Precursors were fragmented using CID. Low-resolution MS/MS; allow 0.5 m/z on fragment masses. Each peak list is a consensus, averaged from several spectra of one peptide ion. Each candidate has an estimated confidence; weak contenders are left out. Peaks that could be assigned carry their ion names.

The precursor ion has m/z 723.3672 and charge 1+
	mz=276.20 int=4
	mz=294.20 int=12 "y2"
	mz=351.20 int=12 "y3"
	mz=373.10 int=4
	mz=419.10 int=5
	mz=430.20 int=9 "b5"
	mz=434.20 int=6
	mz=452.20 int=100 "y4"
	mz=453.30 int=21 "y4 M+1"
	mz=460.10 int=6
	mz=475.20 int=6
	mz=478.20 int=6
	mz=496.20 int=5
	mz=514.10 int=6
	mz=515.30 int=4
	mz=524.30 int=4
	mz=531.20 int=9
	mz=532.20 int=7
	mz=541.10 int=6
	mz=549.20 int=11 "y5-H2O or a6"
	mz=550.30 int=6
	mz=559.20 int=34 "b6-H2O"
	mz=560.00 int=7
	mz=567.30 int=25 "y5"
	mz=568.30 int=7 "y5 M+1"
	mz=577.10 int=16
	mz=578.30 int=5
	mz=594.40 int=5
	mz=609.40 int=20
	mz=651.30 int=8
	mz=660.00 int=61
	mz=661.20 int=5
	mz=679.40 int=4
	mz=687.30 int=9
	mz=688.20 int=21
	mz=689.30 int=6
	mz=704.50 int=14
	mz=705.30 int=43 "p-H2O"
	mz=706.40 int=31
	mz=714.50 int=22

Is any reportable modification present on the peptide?
No, nothing to report.

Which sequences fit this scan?
1) GVDTGFK: 0.99

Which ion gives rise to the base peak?
The peak at m/z 452.20 is y4: the last 4 residues (TGFK), charge 1+.

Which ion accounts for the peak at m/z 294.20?
m/z 294.20: y2, the last 2 residues (FK), charge 1+.

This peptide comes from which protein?
Leucine--tRNA ligase (leuS, P07813), residues 302 to 308.